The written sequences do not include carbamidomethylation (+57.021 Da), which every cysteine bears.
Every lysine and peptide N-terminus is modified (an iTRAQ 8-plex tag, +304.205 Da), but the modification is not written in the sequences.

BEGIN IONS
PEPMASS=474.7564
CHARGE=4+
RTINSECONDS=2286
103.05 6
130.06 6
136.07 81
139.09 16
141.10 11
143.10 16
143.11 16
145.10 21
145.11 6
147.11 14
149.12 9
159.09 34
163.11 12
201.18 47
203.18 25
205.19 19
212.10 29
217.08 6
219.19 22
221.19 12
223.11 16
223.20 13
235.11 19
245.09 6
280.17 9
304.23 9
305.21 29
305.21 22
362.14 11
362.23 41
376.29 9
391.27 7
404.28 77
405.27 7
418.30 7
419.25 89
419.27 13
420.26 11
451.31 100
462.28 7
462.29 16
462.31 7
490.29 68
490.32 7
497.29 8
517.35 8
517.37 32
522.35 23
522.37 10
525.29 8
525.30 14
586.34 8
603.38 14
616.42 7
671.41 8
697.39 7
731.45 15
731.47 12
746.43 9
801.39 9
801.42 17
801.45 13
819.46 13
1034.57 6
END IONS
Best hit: NALESYAFNMK, very strong
Molecular formula: C71[13C]14H134N20[15N]2O24S; Intensity explained: 34%; Bond coverage: 5 of 10; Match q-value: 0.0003; Precursor neutral mass: 1894.996 Da
Peak identities: 451.31 -> y1; 419.25 -> b1; 490.29 -> b2; 603.38 -> b3; 819.46 -> b5; 586.34 -> b3-NH3; 801.45 -> b5-H2O; 391.27 -> a1; 462.29 -> a2; 136.07 -> imm Y; 305.21 -> cleaved tag

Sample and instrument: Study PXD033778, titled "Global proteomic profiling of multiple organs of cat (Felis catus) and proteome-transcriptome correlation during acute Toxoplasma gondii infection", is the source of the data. Species sampled: Felis catus. Experimental condition: time: 7 days post-infection. The digesting enzyme was trypsin. Data acquired on TripleTOF 5600.